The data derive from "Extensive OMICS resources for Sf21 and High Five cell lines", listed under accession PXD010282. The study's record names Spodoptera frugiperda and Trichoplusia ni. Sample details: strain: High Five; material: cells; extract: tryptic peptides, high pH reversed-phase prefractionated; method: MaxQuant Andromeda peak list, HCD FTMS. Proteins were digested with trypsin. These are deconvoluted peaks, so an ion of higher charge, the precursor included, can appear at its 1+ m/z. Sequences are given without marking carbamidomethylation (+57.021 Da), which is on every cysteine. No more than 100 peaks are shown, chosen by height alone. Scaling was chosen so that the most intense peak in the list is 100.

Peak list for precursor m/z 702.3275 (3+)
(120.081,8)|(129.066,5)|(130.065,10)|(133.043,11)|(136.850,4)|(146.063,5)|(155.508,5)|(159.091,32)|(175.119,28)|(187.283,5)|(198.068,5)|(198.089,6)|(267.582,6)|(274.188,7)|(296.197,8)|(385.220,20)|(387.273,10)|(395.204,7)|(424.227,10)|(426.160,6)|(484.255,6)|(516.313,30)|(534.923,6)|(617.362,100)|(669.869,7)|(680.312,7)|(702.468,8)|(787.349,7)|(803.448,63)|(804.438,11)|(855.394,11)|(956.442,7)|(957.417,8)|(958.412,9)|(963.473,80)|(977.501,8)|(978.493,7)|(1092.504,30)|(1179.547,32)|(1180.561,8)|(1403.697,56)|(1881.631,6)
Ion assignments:
- y(1), 175.119
- y(2), 274.188
- y(3), 387.273
- y(4), 516.313
- y(5), 617.362
- y(6), 803.448
- y(7), 963.473
- y(8), 1092.504
- y(9), 1179.547
- b(2), 129.066
- b(7), 484.255
- b(10), 855.394
- b(6)-H2O, 395.204
- imm. C(cam), 133.043
- imm. W, 159.091
Ranked matches:
1. GAGGGLAQQDASECWTEIVR (prob. 99%)
Modified residues: only the fixed ones
Calculated mass: 2103.9644 Da
Share of listed intensity explained: 64%
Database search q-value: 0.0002
Protein match: Ubiquitin carboxyl-terminal hydrolase 14 (LOC113503276, A0A7E5WJN0)